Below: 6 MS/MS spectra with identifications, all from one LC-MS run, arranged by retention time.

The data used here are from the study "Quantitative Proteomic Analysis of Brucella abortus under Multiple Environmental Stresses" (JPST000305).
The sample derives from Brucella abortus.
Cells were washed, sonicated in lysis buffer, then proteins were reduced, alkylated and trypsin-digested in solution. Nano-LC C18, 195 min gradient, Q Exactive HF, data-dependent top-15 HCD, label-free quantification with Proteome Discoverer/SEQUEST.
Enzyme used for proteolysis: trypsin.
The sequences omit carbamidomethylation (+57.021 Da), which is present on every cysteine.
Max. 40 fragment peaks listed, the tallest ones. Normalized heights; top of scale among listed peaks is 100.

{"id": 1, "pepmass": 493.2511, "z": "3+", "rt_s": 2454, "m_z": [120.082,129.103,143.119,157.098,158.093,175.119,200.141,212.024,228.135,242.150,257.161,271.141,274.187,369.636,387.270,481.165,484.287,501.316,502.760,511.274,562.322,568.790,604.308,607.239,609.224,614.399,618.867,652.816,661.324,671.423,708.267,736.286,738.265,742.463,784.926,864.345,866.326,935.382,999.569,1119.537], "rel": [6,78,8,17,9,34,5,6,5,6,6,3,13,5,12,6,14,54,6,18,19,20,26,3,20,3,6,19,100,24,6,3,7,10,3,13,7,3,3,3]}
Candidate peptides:
1. GVNADQEAGINIVR, carrying a sodium ion in place of a proton (+21.982 Da) at an undetermined site	very likely
Protein: Chaperonin GroEL (groEL, P0CB35)
Matched peaks: 661.324 y12++; 129.103 a2; 501.316 y4; 175.119 y1; 604.308 y11++; 671.423 y6; 568.790 y10++; 652.816 y12-NH3++; 157.098 b2; 484.287 y4-NH3; 274.187 y2; 864.345 b9; 387.270 y3; 742.463 y7; 158.093 y1-NH3; 257.161 y2-NH3; 242.150 internal AGI; 228.135 internal IN; 200.141 internal IN-CO; 271.141 b3; 1119.537 y10-NH3; 999.569 y9; 614.399 y5; 736.286 b7; 607.239 b6

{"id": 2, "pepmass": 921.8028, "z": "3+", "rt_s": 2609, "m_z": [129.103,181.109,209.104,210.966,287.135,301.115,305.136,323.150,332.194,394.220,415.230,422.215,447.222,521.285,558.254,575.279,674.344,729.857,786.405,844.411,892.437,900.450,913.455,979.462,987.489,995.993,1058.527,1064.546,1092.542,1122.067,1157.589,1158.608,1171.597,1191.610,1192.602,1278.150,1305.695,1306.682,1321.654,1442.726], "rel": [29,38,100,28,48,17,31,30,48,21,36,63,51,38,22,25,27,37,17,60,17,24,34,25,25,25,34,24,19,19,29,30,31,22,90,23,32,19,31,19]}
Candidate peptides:
1. HANVVSGEAGGITQHIGAYQVVQN[Deamidated]GQK	near certain
Cleavages seen: 15 of 26 | Protein: Translation initiation factor IF-2 (infB, Q57AA0) | Residues the ladder does not order: H1-A2, S6-G11, T13-Q14, G17-A18, Y19-Q20, G25-K27
Matched peaks: 209.104 b2; 1192.602 y11; 422.215 b4; 447.222 y4; 332.194 y3; 521.285 b5; 181.109 a2; 729.857 b15++; 1305.695 y12; 305.136 b3-H2O; 1321.654 b14; 1171.597 y23++; 323.150 b3; 129.103 y1-H2O; 674.344 y6; 995.993 b20++; 979.462 b11; 987.489 b20-NH3++; 575.279 y5; 1064.546 y9; 1278.150 y25++; 558.254 y5-NH3; 394.220 a4; 1092.542 b12; 1442.726 y13; 1122.067 y22++; 301.115 internal QN[Deamidated]G; 786.405 b16++

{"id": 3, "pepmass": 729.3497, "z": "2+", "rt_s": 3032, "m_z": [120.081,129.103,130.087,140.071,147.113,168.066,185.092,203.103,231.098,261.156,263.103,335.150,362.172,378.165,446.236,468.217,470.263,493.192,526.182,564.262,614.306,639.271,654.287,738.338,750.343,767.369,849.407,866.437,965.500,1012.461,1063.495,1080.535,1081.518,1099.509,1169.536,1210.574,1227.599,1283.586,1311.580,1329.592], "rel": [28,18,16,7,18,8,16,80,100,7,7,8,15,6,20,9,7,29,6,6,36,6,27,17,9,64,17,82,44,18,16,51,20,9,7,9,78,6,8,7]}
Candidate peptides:
1. TEFDVVLADGGANK with a sodium ion in place of a proton (+21.982 Da); the site is not settled	very likely
Protein: Large ribosomal subunit protein bL12 (rplL, P0A470)
Matched peaks: 231.098 b2; 866.437 y9; 203.103 a2; 1227.599 y12; 767.369 y8; 1080.535 y11; 965.500 y10; 614.306 y12++; 493.192 b4; 120.081 immonium F; 654.287 y7; 446.236 y5; 129.103 y1-H2O; 1012.461 b9; 147.113 y1; 849.407 y9-NH3; 1063.495 y11-NH3; 130.087 y1-NH3; 362.172 internal FDV; 750.343 y8-NH3; 1210.574 y12-NH3; 1311.580 b13; 263.103 internal FD; 261.156 y2; 1283.586 a13; 378.165 b3

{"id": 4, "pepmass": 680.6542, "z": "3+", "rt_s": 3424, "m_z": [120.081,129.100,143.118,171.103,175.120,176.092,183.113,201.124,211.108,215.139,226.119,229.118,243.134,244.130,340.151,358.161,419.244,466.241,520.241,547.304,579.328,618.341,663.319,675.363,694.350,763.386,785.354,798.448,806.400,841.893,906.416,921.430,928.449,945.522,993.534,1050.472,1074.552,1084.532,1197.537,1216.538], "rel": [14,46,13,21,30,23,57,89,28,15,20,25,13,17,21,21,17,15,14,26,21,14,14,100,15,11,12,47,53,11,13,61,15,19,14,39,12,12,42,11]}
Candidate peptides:
1. EVELEDKFEN[Deamidated]MGAQMLR	near certain
Cleavages seen: 13 of 16 | Protein: Chaperonin GroEL (groEL, P0CB35) | Residues the ladder does not order: E1-V2, E5-D6, M15-L16
Matched peaks: 675.363 y6; 201.124 a2; 921.430 y8; 806.400 y7; 1197.537 y10; 1050.472 y9; 175.120 y1; 211.108 b2-H2O; 547.304 y4; 229.118 b2; 358.161 b3; 340.151 b3-H2O; 419.244 y3; 244.130 internal DK; 215.139 internal EL-CO; 618.341 y5; 663.319 y11++; 520.241 internal EDKF; 120.081 immonium F; 906.416 y15++; 243.134 internal EL; 785.354 y13++; 841.893 y14++; 1216.538 b10-H2O

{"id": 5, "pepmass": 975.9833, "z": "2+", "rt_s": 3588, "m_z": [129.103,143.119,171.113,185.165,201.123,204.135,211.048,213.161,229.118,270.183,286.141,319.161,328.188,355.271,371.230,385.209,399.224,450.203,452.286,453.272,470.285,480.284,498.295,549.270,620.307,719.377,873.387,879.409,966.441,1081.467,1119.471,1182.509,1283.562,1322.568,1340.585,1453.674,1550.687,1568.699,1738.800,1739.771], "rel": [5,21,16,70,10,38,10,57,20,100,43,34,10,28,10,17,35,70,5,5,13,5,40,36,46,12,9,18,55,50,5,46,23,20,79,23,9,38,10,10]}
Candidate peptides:
1. VIGIDLGTTN[Deamidated]SCVAVMDGK	near certain
Cleavages seen: 16 of 18 | Protein: Chaperone protein DnaK (dnaK, Q57AD7) | Residues the ladder does not order: V1-I2, G18-K19
Matched peaks: 270.183 b3; 1340.585 y13; 450.203 y4; 185.165 a2; 213.161 b2; 966.441 y9; 1081.467 y10; 1182.509 y11; 620.307 y6; 286.141 internal GID; 498.295 b5; 1568.699 y15; 204.135 y2; 549.270 y5; 399.224 internal IGID; 319.161 y3; 1283.562 y12; 1453.674 y14; 143.119 internal IG-CO; 229.118 internal ID; 1322.568 y13-H2O; 879.409 y8; 171.113 internal IG; 719.377 y7; 1738.800 y17; 201.123 internal ID-CO; 1550.687 y15-H2O; 480.284 b5-H2O; 129.103 y1-H2O

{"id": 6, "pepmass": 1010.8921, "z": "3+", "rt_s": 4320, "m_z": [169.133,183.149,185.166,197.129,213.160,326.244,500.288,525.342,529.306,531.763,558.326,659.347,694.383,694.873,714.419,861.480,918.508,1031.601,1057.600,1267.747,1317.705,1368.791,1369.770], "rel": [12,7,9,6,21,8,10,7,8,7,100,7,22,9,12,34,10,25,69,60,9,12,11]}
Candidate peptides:
1. VIIAGAGGAAHLPGMAAAMTPLPVFGVPVQSK at M+2	very likely
Cleavages seen: 12 of 31 | Protein: N5-carboxyaminoimidazole ribonucleotide mutase (purE, Q57BD7) | Residues the ladder does not order: V1-I2, A4-A6, G7-H11, P13-A16, A17-M19, P21-L22, P23-V24, G26-V27, P28-K32
Matched peaks: 558.326 y5; 1057.600 y10; 1267.747 y12; 861.480 y8; 1031.601 b12; 694.383 b16++; 213.160 b2; 1368.791 y13; 169.133 internal PV-CO; 714.419 y7; 918.508 b11; 500.288 internal PVFGV; 185.166 a2; 529.306 y10++; 326.244 b3; 525.342 b6; 197.129 internal PV